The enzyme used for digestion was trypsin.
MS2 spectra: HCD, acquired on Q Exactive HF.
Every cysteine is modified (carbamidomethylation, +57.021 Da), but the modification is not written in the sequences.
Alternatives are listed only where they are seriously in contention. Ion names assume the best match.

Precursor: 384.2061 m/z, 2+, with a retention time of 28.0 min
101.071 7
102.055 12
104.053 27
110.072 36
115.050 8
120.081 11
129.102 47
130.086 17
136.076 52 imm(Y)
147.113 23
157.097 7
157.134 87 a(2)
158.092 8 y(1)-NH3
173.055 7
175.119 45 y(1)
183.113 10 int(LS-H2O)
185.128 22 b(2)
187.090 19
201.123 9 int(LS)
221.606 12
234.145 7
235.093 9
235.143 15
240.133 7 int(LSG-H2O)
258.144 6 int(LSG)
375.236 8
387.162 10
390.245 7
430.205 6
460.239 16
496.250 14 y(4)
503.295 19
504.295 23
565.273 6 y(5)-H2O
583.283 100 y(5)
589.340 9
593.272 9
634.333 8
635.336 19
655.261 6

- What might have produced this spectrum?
  1. ALSGTYR	very likely, 90%

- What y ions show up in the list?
  y1, y4 and y5.

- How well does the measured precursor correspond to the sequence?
  That is an error of +0.4 ppm, since the calculated m/z is 384.2060.